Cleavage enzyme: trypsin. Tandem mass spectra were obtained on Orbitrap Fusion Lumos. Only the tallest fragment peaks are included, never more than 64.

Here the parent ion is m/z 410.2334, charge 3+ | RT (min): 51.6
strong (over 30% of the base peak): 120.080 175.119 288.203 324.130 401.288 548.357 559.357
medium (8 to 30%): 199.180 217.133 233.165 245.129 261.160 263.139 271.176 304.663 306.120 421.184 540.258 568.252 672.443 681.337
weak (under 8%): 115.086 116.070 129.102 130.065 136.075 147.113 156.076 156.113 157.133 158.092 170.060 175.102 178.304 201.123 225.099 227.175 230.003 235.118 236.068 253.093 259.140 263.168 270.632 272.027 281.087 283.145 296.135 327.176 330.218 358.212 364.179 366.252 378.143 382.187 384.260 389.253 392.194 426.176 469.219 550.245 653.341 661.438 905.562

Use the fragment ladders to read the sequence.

Given a precursor m/z of 410.2334 and a charge of 3+, the neutral mass equals 1227.678 Da.

From a start of water plus a proton (19.018), the y ions read from the C-terminal end:
y1 175.119: +156.101 = R
y2 288.203: +113.084 = L/I
y3 401.288: +113.085 = L/I
y4 548.357: +147.069 = F
y5 661.438: +113.081 = L/I
y7 905.562: +244.124 = a gap that fits F + P, or L/I + M (order open)
Final y -> MH+: 323.12 = a gap that fits H + W (order open)

b series from the N-terminal end, starting value H+ (1.007):
b ion 324.130: +323.123 = a gap that fits H + W (order open)
b ion 421.184: +97.054 = P
b ion 568.252: +147.068 = F
b ion 681.337: +113.085 = L/I

Result: (323.123 Da)PFLFLLR, incomplete where a mass is shown. Each L may be isoleucine.

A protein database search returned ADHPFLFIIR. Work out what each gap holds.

323.123 = ADH (calculated 323.123)
The peptide's calculated mass is 1227.676 Da.

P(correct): 0.99
What each peak is:
* 175.119 = y1 +R
* 288.203 = y2 +I
* 401.288 = y3 +I
* 548.357 = y4 +F
* 661.438 = y5 +L
* 905.562 = y7 +PF
* 324.130 = b3 +ADH
* 421.184 = b4 +P
* 568.252 = b5 +F
* 681.337 = b6 +L
* 158.092 = y1-17
* 271.176 = y2-17
* 384.260 = y3-17
* 306.120 = b3-18
* 550.245 = b5-18
* 296.135 = a3
* 540.258 = a5
* 653.341 = a6
* 199.180 = int II-28
* 217.133 = int PF-28
* 225.099 = int DH-28
* 227.175 = int II
* 233.165 = int FL-28
* 235.118 = int HP
* 245.129 = int PF
* 253.093 = int DH
* 261.160 = int FL
* 358.212 = int PFL
* 382.187 = int HPF
* 120.080 = Imm-F